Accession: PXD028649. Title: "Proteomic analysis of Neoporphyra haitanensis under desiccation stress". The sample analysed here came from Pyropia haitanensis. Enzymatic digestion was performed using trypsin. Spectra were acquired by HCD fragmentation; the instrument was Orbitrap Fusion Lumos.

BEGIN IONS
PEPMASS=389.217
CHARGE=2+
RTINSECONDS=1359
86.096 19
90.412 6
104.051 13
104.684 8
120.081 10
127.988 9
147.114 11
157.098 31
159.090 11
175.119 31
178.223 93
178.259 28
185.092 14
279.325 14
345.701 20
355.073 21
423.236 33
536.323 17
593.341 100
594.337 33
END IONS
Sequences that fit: {"SPGLFTR": "confident, 98%"}
Mods: none; Formula: C35H56N10O10; Monoisotopic mass: 776.4181 Da; Share of listed intensity explained: 53%; Backbone bonds with an ion: 5 of 6; Precursor neutral mass: 776.419 Da; Residues whose order the peaks leave open: F5-T6
Annotated peaks:
y1+	175.119
y3+	423.236
y4+	536.323
y5+	593.341
y6++	345.701
b2+	185.092
a2+	157.098
immonium L/I	86.096
immonium F	120.081